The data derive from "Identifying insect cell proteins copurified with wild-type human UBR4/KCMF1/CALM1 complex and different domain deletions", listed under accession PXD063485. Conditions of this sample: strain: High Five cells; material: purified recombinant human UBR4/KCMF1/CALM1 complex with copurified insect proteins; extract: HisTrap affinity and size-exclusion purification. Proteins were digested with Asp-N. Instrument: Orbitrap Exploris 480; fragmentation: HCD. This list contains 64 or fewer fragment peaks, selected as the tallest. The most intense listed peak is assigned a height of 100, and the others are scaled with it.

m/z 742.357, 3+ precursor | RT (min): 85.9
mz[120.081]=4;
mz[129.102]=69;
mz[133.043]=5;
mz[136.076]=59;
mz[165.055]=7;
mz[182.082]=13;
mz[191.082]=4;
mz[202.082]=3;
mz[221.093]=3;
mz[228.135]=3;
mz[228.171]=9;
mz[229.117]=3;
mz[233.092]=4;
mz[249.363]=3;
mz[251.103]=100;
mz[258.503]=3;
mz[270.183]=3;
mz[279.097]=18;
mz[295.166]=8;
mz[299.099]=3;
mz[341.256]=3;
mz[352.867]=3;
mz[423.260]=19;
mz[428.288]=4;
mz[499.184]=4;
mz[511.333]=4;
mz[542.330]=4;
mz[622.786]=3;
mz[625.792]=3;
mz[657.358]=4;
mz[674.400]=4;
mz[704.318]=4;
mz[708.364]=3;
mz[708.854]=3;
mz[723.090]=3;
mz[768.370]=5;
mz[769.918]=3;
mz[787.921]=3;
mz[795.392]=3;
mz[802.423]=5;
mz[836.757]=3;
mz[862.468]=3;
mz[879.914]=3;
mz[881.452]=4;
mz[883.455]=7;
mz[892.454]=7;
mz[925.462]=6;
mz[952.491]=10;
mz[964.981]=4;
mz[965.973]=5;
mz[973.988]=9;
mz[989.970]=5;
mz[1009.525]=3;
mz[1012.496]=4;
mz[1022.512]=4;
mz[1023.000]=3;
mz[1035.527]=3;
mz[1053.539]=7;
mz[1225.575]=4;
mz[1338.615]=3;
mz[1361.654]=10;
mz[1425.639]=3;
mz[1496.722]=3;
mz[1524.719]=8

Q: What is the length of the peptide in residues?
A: 19 residues in total.

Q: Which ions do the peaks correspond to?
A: [(182.082, "y(1)"), (295.166, "y(2)"), (423.260, "y(3)"), (925.462, "y(8)"), (1012.496, "y(9)"), (892.454, "y(16)^2+"), (973.988, "y(17)^2+"), (279.097, "b(2)"), (499.184, "b(4)"), (768.370, "b(6)"), (881.452, "b(7)"), (952.491, "b(8)"), (1053.539, "b(9)"), (883.455, "y(16)-H2O^2+"), (964.981, "y(17)-H2O^2+"), (1035.527, "b(9)-H2O"), (251.103, "a(2)"), (202.082, "internal-NS"), (221.093, "internal-YG"), (228.171, "internal-VK"), (341.256, "internal-VKI"), (428.288, "internal-SVKI"), (133.043, "Imm-C(cam)"), (136.076, "Imm-Y")]

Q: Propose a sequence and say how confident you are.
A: DYYGLRLATC(cam)SSDNSVKIY 99%

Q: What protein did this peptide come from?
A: Protein SEC13 homolog (LOC113505023, A0A7E5WRE9), residues 22 to 40.

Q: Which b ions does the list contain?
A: b2, b4, b6, b7, b8 and b9.

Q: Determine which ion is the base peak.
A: The ion a(2) gives the peak at m/z 251.103; it corresponds to the first 2 residues (DY), charge 1+, minus CO.